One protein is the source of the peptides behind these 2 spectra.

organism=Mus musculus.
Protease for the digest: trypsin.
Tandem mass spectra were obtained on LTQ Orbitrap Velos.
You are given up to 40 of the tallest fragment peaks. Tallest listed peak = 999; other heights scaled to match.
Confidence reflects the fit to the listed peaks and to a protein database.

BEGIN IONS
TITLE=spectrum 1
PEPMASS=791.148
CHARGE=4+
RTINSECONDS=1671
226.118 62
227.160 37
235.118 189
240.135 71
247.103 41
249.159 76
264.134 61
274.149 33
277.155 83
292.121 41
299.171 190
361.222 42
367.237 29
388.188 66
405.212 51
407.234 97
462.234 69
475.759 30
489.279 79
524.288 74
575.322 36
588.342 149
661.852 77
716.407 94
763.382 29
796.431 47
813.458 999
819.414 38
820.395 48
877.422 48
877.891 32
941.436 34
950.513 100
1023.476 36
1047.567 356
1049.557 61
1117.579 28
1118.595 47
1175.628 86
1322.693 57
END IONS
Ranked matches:
#1 GLQYLLEKGDYKDNSDFGAPHPQVQSVR [99%]
Assignments: y3 +SVR (361.222); y4 +Q (489.279); y5 +V (588.342); y6 +Q (716.407); y7 +P (813.458); y7²⁺ (407.234); y8 +H (950.513); y8²⁺ (475.759); y9 +P (1047.567); y9²⁺ (524.288); y10 +A (1118.595); y11 +G (1175.628); y12 +F (1322.693); y12²⁺ (661.852); y16²⁺ (877.422); b3 +GLQ (299.171); b4 +Y (462.234); b5 +L (575.322); b10 (1117.579); b14²⁺ (819.414); y7-NH3 (796.431); int. PQ (226.118); int. PH (235.118); int. YL-CO (249.159); int. YL (277.155); int. LQY (405.212)

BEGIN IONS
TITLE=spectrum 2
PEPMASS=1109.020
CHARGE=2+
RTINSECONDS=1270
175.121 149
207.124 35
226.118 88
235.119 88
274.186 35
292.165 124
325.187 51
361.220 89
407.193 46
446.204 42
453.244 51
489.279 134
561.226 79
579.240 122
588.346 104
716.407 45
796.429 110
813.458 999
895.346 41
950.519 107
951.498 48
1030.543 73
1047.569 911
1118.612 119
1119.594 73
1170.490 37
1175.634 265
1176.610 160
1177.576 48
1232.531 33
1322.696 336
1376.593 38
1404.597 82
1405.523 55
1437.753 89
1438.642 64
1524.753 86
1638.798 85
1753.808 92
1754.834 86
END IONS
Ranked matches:
#1 GDYKDNSDFGAPHPQVQSVR [99%]
Assignments: y1 +R (175.121); y2 +V (274.186); y3 +S (361.220); y4 +Q (489.279); y5 +V (588.346); y6 +Q (716.407); y7 +P (813.458); y8 +H (950.519); y9 +P (1047.569); y10 +A (1118.612); y11 +G (1175.634); y12 +F (1322.696); y14 +SD (1524.753); y15 +N (1638.798); y16 +D (1753.808); b5 (579.240); b8 +NSD (895.346); b13 (1404.597); y7-NH3 (796.429); y9-NH3 (1030.543); b4-H2O (446.204); b5-H2O (561.226); a13 (1376.593); int. PH-CO (207.124); int. PQ (226.118); int. PH (235.119); int. YK (292.165); int. PQV (325.187); int. DYK (407.193); int. PQVQ (453.244)

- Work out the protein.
  Beta-crystallin B2 (Crybb2, P62696).

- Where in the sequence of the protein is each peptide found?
  GLQYLLEKGDYKDNSDFGAPHPQVQSVR (161-188), GDYKDNSDFGAPHPQVQSVR (169-188).

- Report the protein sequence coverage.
  Of 205 residues, they cover 28 (14%).